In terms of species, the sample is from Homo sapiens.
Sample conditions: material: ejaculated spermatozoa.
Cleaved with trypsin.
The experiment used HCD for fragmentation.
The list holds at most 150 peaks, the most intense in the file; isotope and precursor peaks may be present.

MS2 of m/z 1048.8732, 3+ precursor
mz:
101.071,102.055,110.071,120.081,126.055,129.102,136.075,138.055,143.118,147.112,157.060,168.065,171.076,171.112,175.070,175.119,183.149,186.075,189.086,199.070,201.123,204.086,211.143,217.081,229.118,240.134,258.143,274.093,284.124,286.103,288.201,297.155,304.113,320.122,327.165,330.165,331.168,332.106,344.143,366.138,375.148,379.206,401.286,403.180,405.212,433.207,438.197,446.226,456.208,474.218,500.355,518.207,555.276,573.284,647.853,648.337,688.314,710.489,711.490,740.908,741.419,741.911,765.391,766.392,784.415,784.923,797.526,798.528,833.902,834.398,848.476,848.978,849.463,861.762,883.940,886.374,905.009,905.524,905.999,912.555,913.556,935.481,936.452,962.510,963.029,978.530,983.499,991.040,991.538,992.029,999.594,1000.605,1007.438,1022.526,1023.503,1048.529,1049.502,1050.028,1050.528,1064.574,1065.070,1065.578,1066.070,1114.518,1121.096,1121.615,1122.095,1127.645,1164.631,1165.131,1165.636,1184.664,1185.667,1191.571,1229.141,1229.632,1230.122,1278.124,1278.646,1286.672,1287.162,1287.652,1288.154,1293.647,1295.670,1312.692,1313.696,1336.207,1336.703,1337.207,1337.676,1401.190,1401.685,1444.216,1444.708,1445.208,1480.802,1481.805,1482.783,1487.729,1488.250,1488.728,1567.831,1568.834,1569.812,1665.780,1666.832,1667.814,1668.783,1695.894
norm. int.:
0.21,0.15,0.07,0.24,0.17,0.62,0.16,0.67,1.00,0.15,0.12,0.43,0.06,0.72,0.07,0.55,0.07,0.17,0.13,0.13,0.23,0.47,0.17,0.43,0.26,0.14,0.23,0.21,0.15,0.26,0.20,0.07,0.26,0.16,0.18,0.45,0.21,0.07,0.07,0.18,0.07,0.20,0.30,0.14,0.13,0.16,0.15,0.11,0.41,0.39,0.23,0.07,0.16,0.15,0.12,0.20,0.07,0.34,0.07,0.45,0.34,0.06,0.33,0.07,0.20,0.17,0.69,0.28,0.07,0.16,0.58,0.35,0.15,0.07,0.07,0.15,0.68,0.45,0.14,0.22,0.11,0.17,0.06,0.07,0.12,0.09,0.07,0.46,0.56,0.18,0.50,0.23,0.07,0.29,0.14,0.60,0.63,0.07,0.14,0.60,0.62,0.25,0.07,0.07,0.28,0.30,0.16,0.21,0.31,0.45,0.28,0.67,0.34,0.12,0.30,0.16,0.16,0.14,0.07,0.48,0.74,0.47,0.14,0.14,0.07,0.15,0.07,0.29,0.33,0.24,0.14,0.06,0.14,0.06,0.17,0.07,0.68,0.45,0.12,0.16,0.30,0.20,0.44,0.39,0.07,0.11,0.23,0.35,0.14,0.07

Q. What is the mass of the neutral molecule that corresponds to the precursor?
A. Subtract 1.00728 from the m/z and multiply the result by 3: 3143.598 Da.

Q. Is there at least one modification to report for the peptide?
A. No, there is none to report.

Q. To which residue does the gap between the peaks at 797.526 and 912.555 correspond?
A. The separation is 115.029, consistent with aspartate (D) at residue mass 115.027.

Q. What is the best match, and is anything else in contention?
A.
#1 AVSSEVDESLFGDIKSPAQGQSDSPIVLLR, 0.99

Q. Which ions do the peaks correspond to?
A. imm(Q) at 101.071, imm(E) at 102.055, imm(F) at 120.081, a2 at 143.118, internal SS-H2O at 157.060, b2 at 171.112, internal SS at 175.070, y1 at 175.119, internal PI-CO at 183.149, internal SE-CO at 189.086, internal SE-H2O at 199.070, internal SL at 201.123, internal PI at 211.143, internal SE at 217.081, internal EV at 229.118, b3-H2O at 240.134, b3 at 258.143, internal SSE-H2O at 286.103, y2 at 288.201, internal PAQ at 297.155, internal SSE at 304.113, internal FGD at 320.122, b4-H2O at 327.165, internal ESL at 330.165, internal ESL+i at 331.168, internal DES at 332.106, internal EVD at 344.143, y3 at 401.286, internal VSSE at 403.180, internal SLFG at 405.212, internal LFGD at 433.207, a5 at 446.226, b5-H2O at 456.208, b5 at 474.218, y4 at 500.355, b6-H2O at 555.276, b6 at 573.284, y12-H2O(2+) at 647.853, b7 at 688.314, y6 at 710.489, y6+i at 711.490, y14(2+) at 740.908, y15(2+) at 784.415, y15(2+)+i at 784.923, y7 at 797.526, y7+i at 798.528, y16(2+) at 848.476, y16(2+)+i at 848.978, b9-H2O at 886.374, y17(2+) at 905.009, y8 at 912.555, y8+i at 913.556, y18(2+) at 962.510, y19(2+) at 991.040, y19(2+)+i at 991.538, y9 at 999.594, y9+i at 1000.605, y20(2+) at 1064.574, y20(2+)+i at 1065.070, y20(2+)+2i at 1065.578, y21(2+) at 1121.096, y10 at 1127.645, y22(2+) at 1164.631, y22(2+)+i at 1165.131, y22(2+)+2i at 1165.636, y11 at 1184.664, y11+i at 1185.667, y23(2+) at 1229.141, y23(2+)+i at 1229.632, y24(2+) at 1286.672, y12-NH3 at 1295.670, y25(2+) at 1336.207, y25(2+)+i at 1336.703, y25(2+)+2i at 1337.207, y27(2+) at 1444.216, y27(2+)+i at 1444.708, y27(2+)+2i at 1445.208, y14 at 1480.802, y14+i at 1481.805, y28(2+) at 1487.729, y15 at 1567.831, y15+i at 1568.834

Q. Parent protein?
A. Cilia- and flagella-associated protein 45 (CFAP45, Q9UL16), residues 29 to 58.

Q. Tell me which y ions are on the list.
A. y1, y2, y3, y4, y6, y7, y8, y9, y10, y11, y14, y15, y16, y17, y18, y19, y20, y21, y22, y23, y24, y25, y27 and y28.